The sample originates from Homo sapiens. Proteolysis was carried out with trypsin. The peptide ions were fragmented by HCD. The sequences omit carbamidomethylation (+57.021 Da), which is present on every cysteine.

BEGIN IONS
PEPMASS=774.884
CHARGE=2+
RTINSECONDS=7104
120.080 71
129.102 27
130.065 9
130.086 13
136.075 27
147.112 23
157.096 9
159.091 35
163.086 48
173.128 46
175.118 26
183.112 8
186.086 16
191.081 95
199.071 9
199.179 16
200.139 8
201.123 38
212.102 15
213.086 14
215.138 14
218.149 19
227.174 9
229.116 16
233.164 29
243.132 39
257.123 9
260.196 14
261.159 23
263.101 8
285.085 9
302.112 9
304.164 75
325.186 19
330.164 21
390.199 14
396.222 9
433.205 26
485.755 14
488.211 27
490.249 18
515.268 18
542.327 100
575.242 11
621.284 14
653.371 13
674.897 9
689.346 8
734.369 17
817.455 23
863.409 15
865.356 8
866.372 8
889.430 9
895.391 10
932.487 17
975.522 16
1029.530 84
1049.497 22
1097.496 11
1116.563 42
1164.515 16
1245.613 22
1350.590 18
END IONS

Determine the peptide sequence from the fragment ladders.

Taking the precursor at m/z 774.884 with its charge of 2+, we get a neutral mass of 1547.753 Da.

y series, C-terminal end first, starting from the mass of water plus a proton (19.018):
y1 147.112: +128.094 = K
y2 218.149: +71.037 = A
y(n) 542.327: +324.178 = an unresolved gap
y(n) 817.455: +275.128 = a gap, perhaps F + Q, or K + M(+15.99)
y(n) 932.487: +115.032 = D
y(n) 1029.530: +97.043 = P
y(n) 1116.563: +87.033 = S
y(n) 1245.613: +129.050 = E
Gap between the last y ion and the whole peptide (MH+): 303.15 = a gap, perhaps M(+15.99) + R

Series: b; read from: N-terminus; start: a proton (1.007):
b1 191.081: +190.074 = F with the terminal +43.01
b2 304.164: +113.083 = L/I
b3 433.205: +129.041 = E

Sequence with mass gaps: (+43.01)-FLESPD<275.128><324.178>AK. Any L could be I.

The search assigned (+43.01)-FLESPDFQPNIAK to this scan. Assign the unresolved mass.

275.128: FQ, 275.127 by calculation
324.178: PNI, 324.180 by calculation
Peptide mass: 1547.762 Da (calculated).

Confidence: 99%
Ions assigned:
immonium F: 120.080
y(1)-H2O: 129.102
y(1)-NH3: 130.086
y(1): 147.112
a(1): 163.086
b(1): 191.081
y(2)-H2O: 200.139
y(2)-NH3: 201.123
internal PN: 212.102
internal PD: 213.086
internal LE-CO: 215.138
y(2): 218.149
internal LE: 243.132
internal DF: 263.101
b(2): 304.164
internal PNI: 325.186
internal LES: 330.164
internal PNIA: 396.222
b(3): 433.205
internal PDFQ: 488.211
y(9)++: 515.268
y(5): 542.327
y(7): 817.455
y(8): 932.487
y(9): 1029.530
y(10): 1116.563
y(11): 1245.613